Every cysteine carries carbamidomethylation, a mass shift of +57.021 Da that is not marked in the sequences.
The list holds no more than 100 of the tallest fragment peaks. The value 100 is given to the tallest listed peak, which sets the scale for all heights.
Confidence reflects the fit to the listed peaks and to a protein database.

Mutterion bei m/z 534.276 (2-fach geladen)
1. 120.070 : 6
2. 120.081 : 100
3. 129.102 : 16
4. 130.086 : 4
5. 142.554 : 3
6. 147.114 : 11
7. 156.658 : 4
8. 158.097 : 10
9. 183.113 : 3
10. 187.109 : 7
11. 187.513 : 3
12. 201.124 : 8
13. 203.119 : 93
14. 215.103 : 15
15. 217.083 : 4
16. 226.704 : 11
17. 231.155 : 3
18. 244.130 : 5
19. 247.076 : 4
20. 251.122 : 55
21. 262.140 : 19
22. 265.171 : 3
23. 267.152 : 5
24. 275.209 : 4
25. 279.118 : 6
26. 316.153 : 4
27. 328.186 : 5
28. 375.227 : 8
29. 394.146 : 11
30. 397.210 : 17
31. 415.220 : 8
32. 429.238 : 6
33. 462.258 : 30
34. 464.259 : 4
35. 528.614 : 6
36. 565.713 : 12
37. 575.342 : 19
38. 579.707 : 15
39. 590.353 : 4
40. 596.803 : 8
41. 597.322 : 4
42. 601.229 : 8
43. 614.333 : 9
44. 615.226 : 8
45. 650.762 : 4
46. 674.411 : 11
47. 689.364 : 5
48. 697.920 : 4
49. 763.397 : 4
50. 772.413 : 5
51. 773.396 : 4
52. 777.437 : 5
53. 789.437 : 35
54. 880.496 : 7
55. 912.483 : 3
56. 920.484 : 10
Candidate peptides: {"FMDVISIDK": "confident"}
Modified residues: none
Formula: C48H78N10O15S
Calculated mass: 1066.5369 Da
Explained intensity: 59%
Protein match: Small ribosomal subunit protein eS4, X isoform (RPS4X, P62701)
Taxon: Homo sapiens
Measured neutral mass: 1066.537 Da
Stretches of unproven order: none
Annotation: {"y1": 147.114, "y2": 262.140, "y3": 375.227, "y4": 462.258, "y5": 575.342, "y6": 674.411, "y7": 789.437, "y8": 920.484, "b2": 279.118, "b3": 394.146, "y1-H2O": 129.102, "y1-NH3": 130.086, "y2-H2O": 244.130, "y7-NH3": 772.413, "a2": 251.122, "int IS-H2O": 183.113, "int DV-CO": 187.109, "int IS": 201.124, "int DV": 215.103, "int MD": 247.076, "int SID": 316.153, "int DVI": 328.186, "int DVIS": 415.220, "int ISID": 429.238, "immonium F": 120.081}

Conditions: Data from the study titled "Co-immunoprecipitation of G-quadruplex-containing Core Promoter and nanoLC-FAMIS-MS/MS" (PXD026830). This one is from Homo sapiens. Sample conditions: strain: HEK293T; material: nuclear extract; extract: pull-down with biotinylated G4-containing core promoter DNA; treatment: vehicle (DMSO). Protease: trypsin. The instrument was Orbitrap Exploris 480, and the fragmentation method was HCD.